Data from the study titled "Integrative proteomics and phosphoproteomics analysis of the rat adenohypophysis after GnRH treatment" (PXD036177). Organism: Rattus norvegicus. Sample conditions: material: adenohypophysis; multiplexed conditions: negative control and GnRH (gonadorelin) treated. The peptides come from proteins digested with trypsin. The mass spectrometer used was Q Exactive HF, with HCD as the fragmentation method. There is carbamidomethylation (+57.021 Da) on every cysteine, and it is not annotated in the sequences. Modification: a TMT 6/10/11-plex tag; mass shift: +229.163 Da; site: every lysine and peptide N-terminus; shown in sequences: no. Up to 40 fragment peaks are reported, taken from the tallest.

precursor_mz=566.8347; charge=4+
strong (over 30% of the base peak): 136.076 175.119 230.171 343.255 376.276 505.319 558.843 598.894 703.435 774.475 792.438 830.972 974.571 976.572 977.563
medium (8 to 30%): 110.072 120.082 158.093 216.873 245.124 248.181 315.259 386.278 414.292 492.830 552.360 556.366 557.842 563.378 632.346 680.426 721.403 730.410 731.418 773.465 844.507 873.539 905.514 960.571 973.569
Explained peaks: y(1)+ at 376.276, y(2)+ at 505.319, b(2)+ at 414.292, b(3)++ at 386.278, b(7)++ at 563.378, b(8)++ at 598.894, b(9)++ at 680.426, b(11)++ at 773.465, b(12)++ at 830.972, immonium Y at 136.076, intact tag at 230.171
Assignment: ALKPGLSAYADDVEK - confident, 99%
Formula: C94[13C]12H173N20[15N]3O30
Calculated monoisotopic mass: 2263.3032 Da
Bond coverage: 9 of 14
Protein: Ectonucleoside triphosphate diphosphohydrolase 6 (Entpd6, Q9ER31)
Location: 109-123
Species: Rattus norvegicus
Observed mass: 2263.310 Da
Stretches of unproven order: A1-L2, P4-S7, A10-D11